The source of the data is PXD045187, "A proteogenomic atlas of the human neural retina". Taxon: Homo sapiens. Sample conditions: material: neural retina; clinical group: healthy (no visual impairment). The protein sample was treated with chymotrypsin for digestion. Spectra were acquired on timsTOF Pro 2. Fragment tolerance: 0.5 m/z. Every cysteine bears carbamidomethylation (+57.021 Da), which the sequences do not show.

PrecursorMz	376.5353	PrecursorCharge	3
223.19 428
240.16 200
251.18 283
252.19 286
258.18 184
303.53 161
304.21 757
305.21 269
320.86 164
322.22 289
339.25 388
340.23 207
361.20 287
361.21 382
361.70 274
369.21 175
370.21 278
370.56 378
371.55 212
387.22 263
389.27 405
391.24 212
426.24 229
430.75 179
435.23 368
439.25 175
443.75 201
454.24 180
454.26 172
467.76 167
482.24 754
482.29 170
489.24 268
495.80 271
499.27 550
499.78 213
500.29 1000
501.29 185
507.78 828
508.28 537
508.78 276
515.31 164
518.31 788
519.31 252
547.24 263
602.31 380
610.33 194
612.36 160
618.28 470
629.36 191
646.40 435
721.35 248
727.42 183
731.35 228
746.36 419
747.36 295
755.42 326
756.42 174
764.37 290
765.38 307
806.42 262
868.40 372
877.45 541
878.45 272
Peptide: HLACKEEKL
Estimated confidence: very high
Modifications: only the fixed ones; Theoretical neutral mass: 1126.5805 Da; Mass error: +3.2 ppm; Intensity explained: 36%; Protein's organism: Homo sapiens; Observed mass: 1126.584 Da
Fragment annotation:
m/z 223.19: a2
m/z 251.18: b2
m/z 304.21: b3-H2O
m/z 322.22: b3
m/z 361.20: b6-H2O^2
m/z 370.21: b6^2
m/z 389.27: y3
m/z 439.25: y7^2
m/z 482.24: b4
m/z 495.80: y8^2
m/z 518.31: y4
m/z 519.31: y4 iso1
m/z 610.33: b5
m/z 646.40: y5
m/z 721.35: b6-H2O
m/z 806.42: y6
m/z 868.40: b7
m/z 877.45: y7
m/z 878.45: y7 iso1